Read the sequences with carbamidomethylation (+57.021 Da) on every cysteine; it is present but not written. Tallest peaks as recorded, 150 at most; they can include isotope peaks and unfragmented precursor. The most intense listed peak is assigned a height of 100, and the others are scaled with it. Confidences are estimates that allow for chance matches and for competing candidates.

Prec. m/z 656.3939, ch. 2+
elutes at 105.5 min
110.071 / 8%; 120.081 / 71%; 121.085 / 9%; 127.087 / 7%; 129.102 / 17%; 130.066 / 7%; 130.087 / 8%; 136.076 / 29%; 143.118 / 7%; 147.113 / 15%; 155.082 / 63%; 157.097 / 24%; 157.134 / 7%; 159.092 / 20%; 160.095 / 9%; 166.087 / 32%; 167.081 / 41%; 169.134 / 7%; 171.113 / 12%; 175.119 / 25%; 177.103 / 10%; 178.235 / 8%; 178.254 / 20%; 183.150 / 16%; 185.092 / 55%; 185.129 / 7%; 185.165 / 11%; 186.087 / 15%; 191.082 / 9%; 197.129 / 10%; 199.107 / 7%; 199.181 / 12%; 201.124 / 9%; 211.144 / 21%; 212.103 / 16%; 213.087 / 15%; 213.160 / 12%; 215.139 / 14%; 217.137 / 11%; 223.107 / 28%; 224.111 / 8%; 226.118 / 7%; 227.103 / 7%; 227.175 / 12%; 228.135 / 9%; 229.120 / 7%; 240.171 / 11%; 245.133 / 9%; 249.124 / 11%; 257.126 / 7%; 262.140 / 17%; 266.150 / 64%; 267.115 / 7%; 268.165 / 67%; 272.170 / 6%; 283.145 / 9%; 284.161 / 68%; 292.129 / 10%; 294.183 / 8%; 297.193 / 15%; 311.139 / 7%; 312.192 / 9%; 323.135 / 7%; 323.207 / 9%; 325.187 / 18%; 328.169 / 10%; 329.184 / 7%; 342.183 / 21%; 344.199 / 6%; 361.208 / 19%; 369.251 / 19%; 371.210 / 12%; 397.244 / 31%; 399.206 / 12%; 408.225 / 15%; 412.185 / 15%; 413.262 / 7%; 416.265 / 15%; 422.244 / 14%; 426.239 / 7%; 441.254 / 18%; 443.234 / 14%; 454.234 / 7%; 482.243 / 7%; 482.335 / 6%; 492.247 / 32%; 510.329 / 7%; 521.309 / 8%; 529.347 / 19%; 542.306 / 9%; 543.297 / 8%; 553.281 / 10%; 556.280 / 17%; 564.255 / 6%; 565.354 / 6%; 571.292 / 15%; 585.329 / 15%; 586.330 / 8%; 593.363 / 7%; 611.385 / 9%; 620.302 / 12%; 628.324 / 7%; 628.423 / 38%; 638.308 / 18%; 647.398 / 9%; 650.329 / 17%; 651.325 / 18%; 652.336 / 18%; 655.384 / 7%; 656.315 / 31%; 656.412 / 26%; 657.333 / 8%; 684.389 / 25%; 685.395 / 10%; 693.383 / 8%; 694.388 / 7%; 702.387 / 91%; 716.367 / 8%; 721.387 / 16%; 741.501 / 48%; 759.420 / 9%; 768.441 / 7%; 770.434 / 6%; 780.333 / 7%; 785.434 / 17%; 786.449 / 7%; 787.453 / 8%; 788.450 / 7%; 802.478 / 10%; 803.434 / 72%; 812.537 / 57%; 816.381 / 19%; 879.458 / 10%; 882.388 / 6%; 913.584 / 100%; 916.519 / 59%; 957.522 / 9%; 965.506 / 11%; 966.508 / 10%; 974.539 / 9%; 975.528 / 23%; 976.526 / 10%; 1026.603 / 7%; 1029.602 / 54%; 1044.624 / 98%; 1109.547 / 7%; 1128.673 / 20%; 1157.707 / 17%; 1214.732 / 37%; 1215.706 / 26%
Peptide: PGIMTAIVLGLAR
Estimated probability: 99%
Monoisotopic mass: 1310.7744 Da | Error: -0.9 ppm | Neutral mass: 1310.773 Da
Peaks accounted for: y9 913.584 | y10 1044.624 | b3 268.165 | b2 155.082 | y8 812.537 | y7 741.501 | y6 628.423 | y12 1214.732 | y1 175.119 | y5 529.347 | y11 1157.707 | b6 571.292 | y4 416.265 | b4 399.206 | a4 371.210 | a3 240.171 | b6-H2O 553.281 | p-H2O++ 647.398 | y6-NH3 611.385 | a6 543.297 | b5-H2O 482.243 | a2 127.087

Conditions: Sample: Moorella thermoacetica ATCC 39073. Proteins were digested with trypsin. The instrument was Orbitrap Fusion Lumos, and the fragmentation method was HCD.